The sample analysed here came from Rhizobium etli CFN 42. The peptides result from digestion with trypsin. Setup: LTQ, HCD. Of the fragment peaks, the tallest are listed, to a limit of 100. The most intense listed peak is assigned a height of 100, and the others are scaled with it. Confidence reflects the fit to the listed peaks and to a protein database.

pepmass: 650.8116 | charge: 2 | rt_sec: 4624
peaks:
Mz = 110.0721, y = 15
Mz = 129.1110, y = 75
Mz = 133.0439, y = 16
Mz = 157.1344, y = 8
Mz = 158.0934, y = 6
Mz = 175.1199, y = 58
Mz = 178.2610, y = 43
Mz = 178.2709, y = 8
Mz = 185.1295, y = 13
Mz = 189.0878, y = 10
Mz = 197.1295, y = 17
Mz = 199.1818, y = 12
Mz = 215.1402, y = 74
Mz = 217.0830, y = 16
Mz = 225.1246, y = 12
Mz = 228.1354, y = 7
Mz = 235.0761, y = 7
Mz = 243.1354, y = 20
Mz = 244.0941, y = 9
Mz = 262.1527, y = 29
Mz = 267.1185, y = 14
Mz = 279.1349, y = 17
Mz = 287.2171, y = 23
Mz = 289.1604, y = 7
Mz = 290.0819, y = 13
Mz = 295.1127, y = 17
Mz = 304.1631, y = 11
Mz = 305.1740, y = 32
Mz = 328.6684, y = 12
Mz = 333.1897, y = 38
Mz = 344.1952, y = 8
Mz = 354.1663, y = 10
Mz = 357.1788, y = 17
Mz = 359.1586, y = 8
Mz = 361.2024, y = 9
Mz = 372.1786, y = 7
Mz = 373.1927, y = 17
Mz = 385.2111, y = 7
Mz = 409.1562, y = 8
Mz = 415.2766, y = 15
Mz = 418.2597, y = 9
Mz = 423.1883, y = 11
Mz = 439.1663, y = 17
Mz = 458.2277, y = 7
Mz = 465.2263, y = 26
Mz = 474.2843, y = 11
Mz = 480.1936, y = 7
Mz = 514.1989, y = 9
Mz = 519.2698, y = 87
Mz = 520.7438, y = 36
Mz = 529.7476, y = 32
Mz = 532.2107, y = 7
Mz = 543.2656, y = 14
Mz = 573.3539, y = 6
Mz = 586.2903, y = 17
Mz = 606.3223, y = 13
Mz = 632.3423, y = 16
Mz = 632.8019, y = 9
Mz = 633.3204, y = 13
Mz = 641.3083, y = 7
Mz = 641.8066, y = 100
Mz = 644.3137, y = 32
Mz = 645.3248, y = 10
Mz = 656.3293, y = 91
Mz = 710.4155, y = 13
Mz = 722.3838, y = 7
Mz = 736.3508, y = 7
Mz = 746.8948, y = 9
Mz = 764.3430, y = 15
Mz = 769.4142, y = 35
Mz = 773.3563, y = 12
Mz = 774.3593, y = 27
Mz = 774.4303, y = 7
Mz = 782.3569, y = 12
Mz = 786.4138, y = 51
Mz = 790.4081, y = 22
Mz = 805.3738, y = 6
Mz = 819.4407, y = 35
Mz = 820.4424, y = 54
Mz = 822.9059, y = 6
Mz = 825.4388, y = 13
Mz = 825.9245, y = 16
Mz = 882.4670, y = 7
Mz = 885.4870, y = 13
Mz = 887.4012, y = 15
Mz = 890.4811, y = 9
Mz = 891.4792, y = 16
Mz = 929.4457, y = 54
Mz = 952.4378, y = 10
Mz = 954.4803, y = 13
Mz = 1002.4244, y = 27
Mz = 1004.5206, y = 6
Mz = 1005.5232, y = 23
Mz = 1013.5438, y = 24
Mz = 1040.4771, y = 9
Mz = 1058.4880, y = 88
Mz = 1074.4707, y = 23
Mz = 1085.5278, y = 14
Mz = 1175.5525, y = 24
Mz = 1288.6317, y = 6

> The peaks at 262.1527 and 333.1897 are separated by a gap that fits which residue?
A residue mass of 71.0371, that of alanine (A), matches the observed gap of 71.0370.

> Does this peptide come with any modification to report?
Yes, it carries carbamidomethylation on C4.

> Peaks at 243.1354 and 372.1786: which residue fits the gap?
The match is glutamate (E): gap 129.0432, residue mass 129.0426.

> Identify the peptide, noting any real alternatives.
  EIEC[Carbamidomethyl]LHWASR | 99%

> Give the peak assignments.
641.8066 precursor-H2O(2+)
656.3293 y5
1058.4880 y8
519.2698 y4
215.1402 a2
175.1199 y1
929.4457 y7
333.1897 y3
520.7438 y8-H2O(2+)
769.4142 y6
529.7476 y8(2+)
262.1527 y2
465.2263 y7(2+)
243.1354 b2
586.2903 y9(2+)
133.0439 imm C(cam)
764.3430 b6-H2O
110.0721 imm H
290.0819 internal EC[Carbamidomethyl]
782.3569 b6
225.1246 b2-H2O
328.6684 y5(2+)
354.1663 b3-H2O
514.1989 b4-H2O
1040.4771 y8-H2O
372.1786 b3
385.2111 y6(2+)
532.2107 b4
158.0934 y1-NH3
Likely also present: SEMEDHVIWR, charge 2, m/z 651.30; its peaks: b2 217.0830, y2 361.2024, y3 474.2843, y4 573.3539, y5 710.4155, y6 825.4388, y7 954.4803, y8 1085.5278